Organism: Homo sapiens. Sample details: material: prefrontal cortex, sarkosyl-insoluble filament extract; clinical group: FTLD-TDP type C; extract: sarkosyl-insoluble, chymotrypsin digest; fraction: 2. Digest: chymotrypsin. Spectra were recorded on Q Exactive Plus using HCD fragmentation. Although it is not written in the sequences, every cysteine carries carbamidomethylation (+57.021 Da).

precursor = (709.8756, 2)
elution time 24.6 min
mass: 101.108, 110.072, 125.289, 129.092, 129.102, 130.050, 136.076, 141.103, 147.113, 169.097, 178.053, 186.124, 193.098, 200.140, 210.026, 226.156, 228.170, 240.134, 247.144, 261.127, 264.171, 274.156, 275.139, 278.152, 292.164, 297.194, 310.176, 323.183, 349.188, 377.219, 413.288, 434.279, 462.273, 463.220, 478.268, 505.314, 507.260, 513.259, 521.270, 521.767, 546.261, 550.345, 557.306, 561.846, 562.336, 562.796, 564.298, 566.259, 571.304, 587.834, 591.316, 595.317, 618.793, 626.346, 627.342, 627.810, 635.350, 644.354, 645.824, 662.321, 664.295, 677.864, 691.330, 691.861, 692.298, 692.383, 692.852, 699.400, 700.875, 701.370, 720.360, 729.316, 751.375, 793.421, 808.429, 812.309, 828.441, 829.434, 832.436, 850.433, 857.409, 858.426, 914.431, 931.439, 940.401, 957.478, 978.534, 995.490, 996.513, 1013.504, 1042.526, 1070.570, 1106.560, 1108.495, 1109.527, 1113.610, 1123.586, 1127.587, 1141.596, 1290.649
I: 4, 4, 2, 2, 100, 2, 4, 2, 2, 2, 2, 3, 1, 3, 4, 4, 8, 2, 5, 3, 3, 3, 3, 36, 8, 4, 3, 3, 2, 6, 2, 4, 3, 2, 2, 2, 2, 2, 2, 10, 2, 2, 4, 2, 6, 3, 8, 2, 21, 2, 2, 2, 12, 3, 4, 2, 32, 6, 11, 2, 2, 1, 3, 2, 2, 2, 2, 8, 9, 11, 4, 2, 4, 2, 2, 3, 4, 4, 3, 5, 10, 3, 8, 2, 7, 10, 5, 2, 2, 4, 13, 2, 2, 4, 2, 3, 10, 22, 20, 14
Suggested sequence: KYGIEEHGKVKM
Reliability: firm, 99%
Precursor error: -1.5 ppm
Explained intensity: 57%
Bond coverage: 11 of 11
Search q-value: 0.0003
Protein match: Gap junction alpha-1 protein (GJA1, P17302)
Precursor neutral mass: 1417.737 Da
Termini: one end was not made by the enzyme
Order not shown by the fragments: none
Ions assigned:
mz,ion
101.108,a1
110.072,H immonium
136.076,Y immonium
186.124,internal GK
228.170,internal KV
261.127,y2-NH3
264.171,a2
274.156,b2-H2O
275.139,b2-NH3
278.152,y2
292.164,b2
323.183,internal HGK
349.188,b3
377.219,y3
413.288,internal GKVK
434.279,a4
462.273,b4
463.220,internal YGIE
505.314,y4
513.259,b9-NH3²⁺
521.767,b9²⁺
562.336,y5
562.796,b10-NH3²⁺
564.298,y10²⁺
571.304,b10²⁺
591.316,b5
626.346,b11-H2O²⁺
635.350,b11²⁺
645.824,y11²⁺
699.400,y6
700.875,precursor-H2O²⁺
701.370,precursor-NH3²⁺
720.360,b6
828.441,y7
857.409,b7
914.431,b8
957.478,y8
1042.526,b9
1070.570,y9
1113.610,a10
1123.586,b10-H2O
1127.587,y10
1141.596,b10
1290.649,y11